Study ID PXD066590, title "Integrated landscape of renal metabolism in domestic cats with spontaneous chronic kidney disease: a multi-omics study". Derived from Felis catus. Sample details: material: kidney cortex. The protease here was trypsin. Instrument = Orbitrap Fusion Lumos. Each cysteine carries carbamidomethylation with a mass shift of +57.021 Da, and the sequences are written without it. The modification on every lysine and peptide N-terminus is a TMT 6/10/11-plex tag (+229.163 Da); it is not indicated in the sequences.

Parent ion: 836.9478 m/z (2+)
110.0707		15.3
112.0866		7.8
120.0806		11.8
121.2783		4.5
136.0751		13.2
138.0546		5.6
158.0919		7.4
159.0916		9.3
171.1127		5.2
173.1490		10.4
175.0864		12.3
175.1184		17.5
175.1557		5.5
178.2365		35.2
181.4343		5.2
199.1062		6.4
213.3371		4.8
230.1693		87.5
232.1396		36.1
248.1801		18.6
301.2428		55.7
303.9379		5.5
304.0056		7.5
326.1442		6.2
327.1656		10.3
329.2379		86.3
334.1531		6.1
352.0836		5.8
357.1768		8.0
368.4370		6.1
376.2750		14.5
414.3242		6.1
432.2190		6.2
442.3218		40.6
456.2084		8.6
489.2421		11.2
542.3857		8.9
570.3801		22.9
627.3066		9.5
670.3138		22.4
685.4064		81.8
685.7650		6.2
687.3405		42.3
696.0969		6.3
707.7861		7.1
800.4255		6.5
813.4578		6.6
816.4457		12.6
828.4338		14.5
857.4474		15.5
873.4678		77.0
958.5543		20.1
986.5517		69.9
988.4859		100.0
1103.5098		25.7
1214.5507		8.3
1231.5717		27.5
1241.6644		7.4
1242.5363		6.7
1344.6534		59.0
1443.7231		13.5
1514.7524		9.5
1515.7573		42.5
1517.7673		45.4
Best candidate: VLQDMGLPTGAEGR (0.99)
Modifications: only the fixed ones; Calculated monoisotopic mass: 1671.8817 Da; Mass error: -0.4 ppm; Share of listed intensity explained: 74%; Bond coverage: 11 of 13; Taxon: Felis catus; Observed mass: 1671.881 Da; Order taken from the database: P8-T9, A11-E12
Peak assignments: 112.0866 -> imm. R-NH3, 158.0919 -> y1-NH3, 171.1127 -> int. GL, 175.1184 -> y1, 199.1062 -> int. PT, 230.1693 -> tag ion, 232.1396 -> y2, 301.2428 -> a1, 327.1656 -> int. PTGA, 329.2379 -> b1, 357.1768 -> int. LQD, 414.3242 -> a2, 432.2190 -> y4, 442.3218 -> b2, 456.2084 -> int. PTGAE, 489.2421 -> y5, 542.3857 -> a3, 570.3801 -> b3, 670.3138 -> y7-NH3, 685.4064 -> b4, 687.3405 -> y7, 800.4255 -> y8, 816.4457 -> b5, 828.4338 -> precursor-NH3 2+, 857.4474 -> y9, 873.4678 -> b6, 958.5543 -> a7, 986.5517 -> b7, 988.4859 -> y10, 1103.5098 -> y11, 1214.5507 -> y12-NH3, 1231.5717 -> y12, 1241.6644 -> b10, 1344.6534 -> y13